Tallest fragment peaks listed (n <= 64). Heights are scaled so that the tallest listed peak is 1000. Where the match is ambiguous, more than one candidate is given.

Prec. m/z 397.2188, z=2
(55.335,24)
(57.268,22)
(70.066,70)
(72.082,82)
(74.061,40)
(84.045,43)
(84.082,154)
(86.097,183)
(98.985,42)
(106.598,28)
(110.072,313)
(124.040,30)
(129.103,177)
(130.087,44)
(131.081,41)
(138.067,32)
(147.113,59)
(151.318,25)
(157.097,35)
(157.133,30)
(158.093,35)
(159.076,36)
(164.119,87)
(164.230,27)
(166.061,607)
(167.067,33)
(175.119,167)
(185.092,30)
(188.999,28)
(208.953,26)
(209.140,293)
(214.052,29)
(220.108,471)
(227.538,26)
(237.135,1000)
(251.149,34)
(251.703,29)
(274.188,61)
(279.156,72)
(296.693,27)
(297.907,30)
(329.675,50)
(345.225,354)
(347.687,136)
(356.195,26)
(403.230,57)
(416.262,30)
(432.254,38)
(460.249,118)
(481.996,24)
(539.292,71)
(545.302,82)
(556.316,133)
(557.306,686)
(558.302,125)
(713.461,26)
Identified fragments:
- y1+, 175.119
- y4+, 460.249
- y5+, 557.306
- y5++, 279.156
- b2+, 237.135
- y1-NH3+, 158.093
- y5-H2O+, 539.292
- a2+, 209.140
- imm. P, 70.066
- imm. V, 72.082
- imm. H, 110.072
Peptide: HVPVADR (25%); else another sequence or form (75%)
Observed mass: 792.423 Da

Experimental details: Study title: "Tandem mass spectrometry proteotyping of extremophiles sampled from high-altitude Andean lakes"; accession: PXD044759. Sample conditions: organism: unclassified Chromatiaceae bacterium; strain: isolate SS13; material: cells. Proteolytic enzyme: trypsin. The mass spectrometer was Q Exactive HF.